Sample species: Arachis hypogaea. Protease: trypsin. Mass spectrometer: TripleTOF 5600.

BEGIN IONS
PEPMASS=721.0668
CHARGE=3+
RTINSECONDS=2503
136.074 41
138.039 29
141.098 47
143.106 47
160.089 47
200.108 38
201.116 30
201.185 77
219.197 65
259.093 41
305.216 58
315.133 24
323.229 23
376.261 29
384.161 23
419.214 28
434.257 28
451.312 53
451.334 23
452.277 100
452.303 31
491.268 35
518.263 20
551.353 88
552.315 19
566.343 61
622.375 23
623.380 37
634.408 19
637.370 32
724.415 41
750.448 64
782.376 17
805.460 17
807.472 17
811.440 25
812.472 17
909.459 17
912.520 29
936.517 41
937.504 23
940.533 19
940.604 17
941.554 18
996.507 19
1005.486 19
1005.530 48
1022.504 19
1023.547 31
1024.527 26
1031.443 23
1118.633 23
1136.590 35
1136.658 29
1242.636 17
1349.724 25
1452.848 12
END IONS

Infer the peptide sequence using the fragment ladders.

Neutral precursor mass: 2160.179 Da, from m/z 721.0668 at charge 3+.

Start at 19.018 (water plus a proton) and follow the y series from the C-terminus:
y1 451.312: +432.294 = K(+304.21)
y2 566.343: +115.031 = D
y3 637.370: +71.027 = A
y4 724.415: +87.045 = S
y5 811.440: +87.025 = S
End of the y ladder to MH+: 1349.75 = an unread stretch

b series (read from the N-terminus; start 1.007, a proton):
b1 452.277: +451.270 = F with the terminal +304.21
b2 551.353: +99.076 = V
b3 622.375: +71.022 = A
b4 750.448: +128.073 = Q
b5 807.472: +57.024 = G
b6 936.517: +129.045 = E
b7 1023.547: +87.030 = S

Between the cleavages of b 1023.547 and y 811.440, by the precursor mass: 327.21 = an unread stretch

Result: [+304.2054]-FVAQGES<gap 327.21>SSADK[+304.2054], incomplete where a mass is shown.

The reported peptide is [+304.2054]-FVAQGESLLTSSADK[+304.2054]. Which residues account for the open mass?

Gap 327.21 -> LLT (327.216)
Peptide mass: 2160.189 Da (calculated).

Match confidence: secure
Peak labels:
451.312,y1
566.343,y2
637.370,y3
724.415,y4
811.440,y5
452.277,b1
551.353,b2
622.375,b3
750.448,b4
807.472,b5
936.517,b6
1023.547,b7
1005.530,b7-H2O
1118.633,b8-H2O